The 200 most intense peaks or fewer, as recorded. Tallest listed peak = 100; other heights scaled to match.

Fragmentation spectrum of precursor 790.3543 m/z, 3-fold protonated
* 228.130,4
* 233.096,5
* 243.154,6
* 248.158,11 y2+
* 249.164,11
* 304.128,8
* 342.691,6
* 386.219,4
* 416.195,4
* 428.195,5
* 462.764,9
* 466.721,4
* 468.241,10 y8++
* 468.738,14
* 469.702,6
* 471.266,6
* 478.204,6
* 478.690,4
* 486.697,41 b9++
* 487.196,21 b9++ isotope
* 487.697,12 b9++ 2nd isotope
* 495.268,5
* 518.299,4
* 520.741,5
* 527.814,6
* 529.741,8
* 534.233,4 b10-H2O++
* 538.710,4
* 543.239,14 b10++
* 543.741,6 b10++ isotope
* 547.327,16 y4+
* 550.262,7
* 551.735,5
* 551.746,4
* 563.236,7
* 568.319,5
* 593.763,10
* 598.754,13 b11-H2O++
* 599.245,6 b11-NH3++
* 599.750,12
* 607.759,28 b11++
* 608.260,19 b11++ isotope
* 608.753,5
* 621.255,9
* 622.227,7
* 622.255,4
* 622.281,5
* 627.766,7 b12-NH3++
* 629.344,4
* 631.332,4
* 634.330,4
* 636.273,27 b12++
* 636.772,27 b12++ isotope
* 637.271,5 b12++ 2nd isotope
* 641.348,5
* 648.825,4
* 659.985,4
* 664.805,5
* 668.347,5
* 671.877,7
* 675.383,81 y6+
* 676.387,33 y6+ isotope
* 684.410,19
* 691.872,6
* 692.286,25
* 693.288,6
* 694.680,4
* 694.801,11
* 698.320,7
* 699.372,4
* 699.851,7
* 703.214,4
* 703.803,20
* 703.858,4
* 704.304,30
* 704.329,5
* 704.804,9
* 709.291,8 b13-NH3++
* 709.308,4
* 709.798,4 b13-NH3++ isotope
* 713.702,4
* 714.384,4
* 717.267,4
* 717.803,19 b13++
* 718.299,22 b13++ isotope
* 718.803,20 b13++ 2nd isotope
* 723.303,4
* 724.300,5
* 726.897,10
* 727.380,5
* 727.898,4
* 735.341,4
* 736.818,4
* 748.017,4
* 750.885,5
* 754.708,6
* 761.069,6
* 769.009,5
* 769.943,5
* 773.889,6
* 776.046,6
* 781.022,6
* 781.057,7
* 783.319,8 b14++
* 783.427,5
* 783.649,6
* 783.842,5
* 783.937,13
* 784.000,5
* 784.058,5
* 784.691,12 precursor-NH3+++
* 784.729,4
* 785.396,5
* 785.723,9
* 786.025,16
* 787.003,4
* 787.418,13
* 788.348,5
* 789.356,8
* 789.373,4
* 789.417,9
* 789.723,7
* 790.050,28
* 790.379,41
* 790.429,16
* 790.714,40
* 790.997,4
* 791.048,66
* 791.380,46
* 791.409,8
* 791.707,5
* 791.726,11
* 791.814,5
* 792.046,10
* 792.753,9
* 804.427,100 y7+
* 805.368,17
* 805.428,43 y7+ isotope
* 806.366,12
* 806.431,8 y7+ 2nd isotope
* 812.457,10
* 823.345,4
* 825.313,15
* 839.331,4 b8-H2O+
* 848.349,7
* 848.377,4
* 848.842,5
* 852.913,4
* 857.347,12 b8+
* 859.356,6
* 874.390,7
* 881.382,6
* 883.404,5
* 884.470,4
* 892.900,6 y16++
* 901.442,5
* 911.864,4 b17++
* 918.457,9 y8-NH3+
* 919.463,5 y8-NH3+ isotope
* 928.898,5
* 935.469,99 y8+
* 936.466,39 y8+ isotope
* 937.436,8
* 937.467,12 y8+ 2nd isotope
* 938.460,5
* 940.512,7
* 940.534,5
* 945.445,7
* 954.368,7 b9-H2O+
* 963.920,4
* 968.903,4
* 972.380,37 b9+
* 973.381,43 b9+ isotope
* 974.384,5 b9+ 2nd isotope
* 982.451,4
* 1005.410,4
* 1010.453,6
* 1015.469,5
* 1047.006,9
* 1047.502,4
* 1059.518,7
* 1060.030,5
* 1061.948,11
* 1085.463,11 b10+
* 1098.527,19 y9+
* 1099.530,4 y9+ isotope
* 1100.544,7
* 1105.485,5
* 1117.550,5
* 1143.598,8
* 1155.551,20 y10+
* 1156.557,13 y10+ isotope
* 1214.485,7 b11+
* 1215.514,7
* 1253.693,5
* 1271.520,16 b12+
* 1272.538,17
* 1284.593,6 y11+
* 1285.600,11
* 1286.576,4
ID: FGENHGNTDIEGYMEGAWLTK, secure
Formula: C104H149N27O35S; Bonds covered: 11 of 20; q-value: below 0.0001; Protein: Possible xylosidase/arabinosidase-like protein (B3G489); Protein positions: 200-220; Neutral mass: 2368.041 Da

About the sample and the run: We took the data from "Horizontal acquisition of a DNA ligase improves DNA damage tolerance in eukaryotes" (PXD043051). Species sampled: Adineta vaga. Sample conditions: material: whole animal soluble protein extract. The proteins had been digested by trypsin. The instrument was timsTOF Pro.